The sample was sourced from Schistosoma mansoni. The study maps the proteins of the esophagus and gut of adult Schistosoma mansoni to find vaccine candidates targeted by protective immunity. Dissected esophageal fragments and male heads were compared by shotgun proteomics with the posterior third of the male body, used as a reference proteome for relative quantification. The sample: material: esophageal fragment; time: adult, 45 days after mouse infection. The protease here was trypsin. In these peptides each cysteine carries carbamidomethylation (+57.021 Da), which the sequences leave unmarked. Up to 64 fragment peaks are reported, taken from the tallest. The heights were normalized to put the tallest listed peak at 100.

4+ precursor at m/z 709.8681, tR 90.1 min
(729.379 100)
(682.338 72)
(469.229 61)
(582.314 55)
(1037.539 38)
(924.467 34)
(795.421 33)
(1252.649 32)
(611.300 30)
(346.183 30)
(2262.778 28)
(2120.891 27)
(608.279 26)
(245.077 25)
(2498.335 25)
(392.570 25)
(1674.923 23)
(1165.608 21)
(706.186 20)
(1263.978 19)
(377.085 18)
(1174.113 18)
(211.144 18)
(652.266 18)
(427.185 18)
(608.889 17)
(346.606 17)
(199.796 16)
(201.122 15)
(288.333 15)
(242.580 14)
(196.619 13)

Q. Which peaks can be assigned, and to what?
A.
346.18,y(3) +NGR
611.30,y(5) +HQ
682.34,y(6) +A
795.42,y(7) +L
924.47,y(8) +E
1037.54,y(9) +I
1165.61,y(10) +Q
1252.65,y(11) +S
211.14,b(2) +PI
469.23,b(4) +EE
582.31,b(5) +L
729.38,b(6) +F
201.12,int SI
245.08,int DE

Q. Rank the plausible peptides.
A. PIEELFVQSIDELASQIELAHQNGR
Posterior probability: 99%

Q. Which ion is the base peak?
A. The ion b(6) accounts for m/z 729.379: the first 6 residues (PIEELF), charge 1+.

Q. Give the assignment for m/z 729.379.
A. m/z 729.379 is b(6): the first 6 residues (PIEELF), charge 1+.

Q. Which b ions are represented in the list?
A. b2, b4, b5 and b6.